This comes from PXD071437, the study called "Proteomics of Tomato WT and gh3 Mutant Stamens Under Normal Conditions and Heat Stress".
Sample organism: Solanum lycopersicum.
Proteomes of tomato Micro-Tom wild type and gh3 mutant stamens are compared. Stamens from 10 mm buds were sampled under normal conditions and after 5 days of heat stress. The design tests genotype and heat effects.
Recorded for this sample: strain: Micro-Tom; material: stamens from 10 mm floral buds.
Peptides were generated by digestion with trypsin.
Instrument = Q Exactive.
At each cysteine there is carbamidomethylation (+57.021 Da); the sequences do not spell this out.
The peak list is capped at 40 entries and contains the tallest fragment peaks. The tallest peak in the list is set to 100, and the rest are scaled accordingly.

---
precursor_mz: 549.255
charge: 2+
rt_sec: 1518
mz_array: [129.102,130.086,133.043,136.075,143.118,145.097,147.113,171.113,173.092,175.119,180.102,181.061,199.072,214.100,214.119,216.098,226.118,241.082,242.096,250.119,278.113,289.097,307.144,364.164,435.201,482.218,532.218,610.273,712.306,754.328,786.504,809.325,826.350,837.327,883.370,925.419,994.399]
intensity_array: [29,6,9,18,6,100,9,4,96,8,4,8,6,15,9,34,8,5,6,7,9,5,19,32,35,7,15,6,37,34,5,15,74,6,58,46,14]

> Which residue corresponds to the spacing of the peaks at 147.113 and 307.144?
The gap is 160.031, which matches cysteine (C) with carbamidomethylation, residue mass 160.031.

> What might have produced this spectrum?
TAVNYNAGCK
Match probability: 99%

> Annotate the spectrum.
y1-H2O (129.102), y1-NH3 (130.086), C(cam) immonium (133.043), Y immonium (136.075), int AV-CO (143.118), a2 (145.097), y1 (147.113), int AV (171.113), b2 (173.092), int VN (214.119), int NY-CO (250.119), int NY (278.113), int AGC (289.097), y2 (307.144), y3 (364.164), y4 (435.201), y5-NH3 (532.218), y6 (712.306), y7-NH3 (809.325), y7 (826.350), y8 (925.419)
Another precursor seems to contribute: SQEGSQFCR (2+, m/z 549.74): y1 (175.119), b2 (216.098), y3 (482.218), y4 (610.273), y6 (754.328), y7 (883.370)